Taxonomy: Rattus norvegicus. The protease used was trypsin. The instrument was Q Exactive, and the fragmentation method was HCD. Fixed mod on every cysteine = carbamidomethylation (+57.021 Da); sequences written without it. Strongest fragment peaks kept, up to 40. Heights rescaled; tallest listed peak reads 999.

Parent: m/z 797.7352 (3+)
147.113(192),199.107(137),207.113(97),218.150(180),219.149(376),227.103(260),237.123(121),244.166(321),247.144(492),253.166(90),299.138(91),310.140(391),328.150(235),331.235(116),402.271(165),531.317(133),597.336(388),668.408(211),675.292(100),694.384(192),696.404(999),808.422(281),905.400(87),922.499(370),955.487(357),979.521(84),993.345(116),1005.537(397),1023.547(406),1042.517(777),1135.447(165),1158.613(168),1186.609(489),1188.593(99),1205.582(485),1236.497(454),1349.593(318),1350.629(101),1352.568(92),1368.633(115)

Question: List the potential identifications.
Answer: LRPTEVPETYYSFNYEALAK
Est. probability: 0.99

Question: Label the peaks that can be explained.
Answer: y1+ = 147.113 | int(PT) = 199.107 | y2+ = 218.150 | int(PE) = 227.103 | b2-NH3+ = 253.166 | int(PTE-H2O) = 310.140 | int(PTE) = 328.150 | y3+ = 331.235 | y4+ = 402.271 | y5+ = 531.317 | b5+ = 597.336 | a6+ = 668.408 | b6+ = 696.404 | y7+ = 808.422 | b8+ = 922.499 | y8+ = 955.487 | b9-H2O+ = 1005.537 | b9+ = 1023.547 | y9+ = 1042.517 | a10+ = 1158.613 | b10+ = 1186.609 | y10+ = 1205.582 | y11-H2O+ = 1350.629
Probably co-isolated: VFITDDFHDMMPK/2 at m/z 798.37, with y2+ = 244.166 | b2+ = 247.144 | y7+ = 905.400 | y9+ = 1135.447 | y10+ = 1236.497 | y11+ = 1349.593 | b11+ = 1352.568